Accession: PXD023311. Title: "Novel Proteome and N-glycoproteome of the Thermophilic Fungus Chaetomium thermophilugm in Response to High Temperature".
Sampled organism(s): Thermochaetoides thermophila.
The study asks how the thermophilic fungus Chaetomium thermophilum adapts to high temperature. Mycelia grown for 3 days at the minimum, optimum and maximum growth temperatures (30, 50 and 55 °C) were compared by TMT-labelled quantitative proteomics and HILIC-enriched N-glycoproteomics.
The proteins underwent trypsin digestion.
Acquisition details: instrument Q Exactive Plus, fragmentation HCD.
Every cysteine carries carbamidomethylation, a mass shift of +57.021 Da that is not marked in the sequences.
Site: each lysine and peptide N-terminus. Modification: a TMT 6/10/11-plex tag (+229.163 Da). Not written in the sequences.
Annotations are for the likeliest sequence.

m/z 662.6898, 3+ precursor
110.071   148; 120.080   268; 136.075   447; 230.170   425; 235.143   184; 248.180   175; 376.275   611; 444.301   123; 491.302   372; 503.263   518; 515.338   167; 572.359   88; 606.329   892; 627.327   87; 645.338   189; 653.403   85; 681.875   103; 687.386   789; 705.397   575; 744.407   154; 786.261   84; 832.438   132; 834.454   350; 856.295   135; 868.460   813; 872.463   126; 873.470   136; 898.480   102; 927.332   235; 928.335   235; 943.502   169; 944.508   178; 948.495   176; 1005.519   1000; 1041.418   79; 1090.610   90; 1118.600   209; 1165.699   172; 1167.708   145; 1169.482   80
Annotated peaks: 376.275: y1 +K | 491.302: y2 +D | 606.329: y3 +D | 705.397: y4 +V | 868.460: y5 +Y | 444.301: b2 +TI | 515.338: b3 +A | 572.359: b4 +G | 687.386: b5 +D | 834.454: b6 +F | 948.495: b7 +N | 1005.519: b8 +G | 1118.600: b9 +I | 1090.610: a9 | 120.080: F immonium | 136.075: Y immonium | 230.170: tag ion
Possible identities:
#1 TIAGDFNGIYVDDK [confident]
Modifications: only the fixed ones; Bond coverage: 12 of 13; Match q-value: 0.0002; Protein's organism: Chaetomium thermophilum; Observed mass: 1985.048 Da